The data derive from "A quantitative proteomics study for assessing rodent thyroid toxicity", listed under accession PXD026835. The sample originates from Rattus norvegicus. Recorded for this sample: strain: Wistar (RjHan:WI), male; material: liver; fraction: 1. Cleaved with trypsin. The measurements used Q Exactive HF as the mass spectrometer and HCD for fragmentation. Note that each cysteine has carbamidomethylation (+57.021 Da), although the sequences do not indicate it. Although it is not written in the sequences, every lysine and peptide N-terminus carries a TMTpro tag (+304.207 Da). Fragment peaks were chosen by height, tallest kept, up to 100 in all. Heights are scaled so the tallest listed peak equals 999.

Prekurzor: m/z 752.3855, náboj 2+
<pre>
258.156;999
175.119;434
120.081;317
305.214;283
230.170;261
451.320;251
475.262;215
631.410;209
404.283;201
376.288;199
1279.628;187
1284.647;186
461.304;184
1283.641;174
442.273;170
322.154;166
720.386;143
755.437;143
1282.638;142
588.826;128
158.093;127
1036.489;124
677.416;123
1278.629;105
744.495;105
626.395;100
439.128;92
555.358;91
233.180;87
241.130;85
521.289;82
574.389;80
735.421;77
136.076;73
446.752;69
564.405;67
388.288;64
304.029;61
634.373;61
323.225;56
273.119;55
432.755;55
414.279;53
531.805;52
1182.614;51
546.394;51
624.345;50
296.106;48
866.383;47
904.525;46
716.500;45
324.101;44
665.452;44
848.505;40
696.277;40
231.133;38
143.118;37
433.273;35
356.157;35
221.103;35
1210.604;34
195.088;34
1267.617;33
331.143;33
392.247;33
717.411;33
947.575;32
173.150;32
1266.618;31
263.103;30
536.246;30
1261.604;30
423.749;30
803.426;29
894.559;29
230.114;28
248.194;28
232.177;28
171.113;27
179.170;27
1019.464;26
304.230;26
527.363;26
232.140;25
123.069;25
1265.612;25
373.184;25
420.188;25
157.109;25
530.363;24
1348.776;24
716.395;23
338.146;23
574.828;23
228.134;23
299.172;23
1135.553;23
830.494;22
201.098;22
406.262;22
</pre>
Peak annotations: 175.119 is y1, 322.154 is y2, 404.283 is b1, 461.304 is b2, 574.389 is b3, 631.410 is b4, 744.495 is b5, 904.525 is b6, 1182.614 is b8, 157.109 is y1-H2O, 158.093 is y1-NH3, 258.156 is y2-CH4SO, 373.184 is y3-CH4SO, 536.246 is y4-CH4SO, 696.277 is y5-CH4SO, 866.383 is y7-CH4SO, 1036.489 is y9-CH4SO, 376.288 is a1, 546.394 is a3, 716.500 is a5, 720.386 is parent-CH4SO(2+), 228.134 is internal GLG, 331.143 is internal GIC, 439.128 is internal CYD, 136.076 is imm Y, 305.214 is cleaved tag
Best hit: VGLGICYDM(+15.99)R 0.99
Elemental formula: C58[13C]7H107N15[15N]2O19S2
Calculated mass: 1502.7546 Da
Precursor error: +1.2 ppm
Intensity explained: 44%
Bonds covered: 8 of 9
Protein: Omega-amidase NIT2 (Nit2, Q497B0)
Location: 148-157
Precursor neutral mass: 1502.756 Da
Further peaks fit a co-eluting peptide: SEITLVTPKPEK (3+, m/z 752.13): 451.320 is y1, 521.289 is b2, 634.373 is b3, 677.416 is y3, 735.421 is b4, 848.505 is b5, 947.575 is b6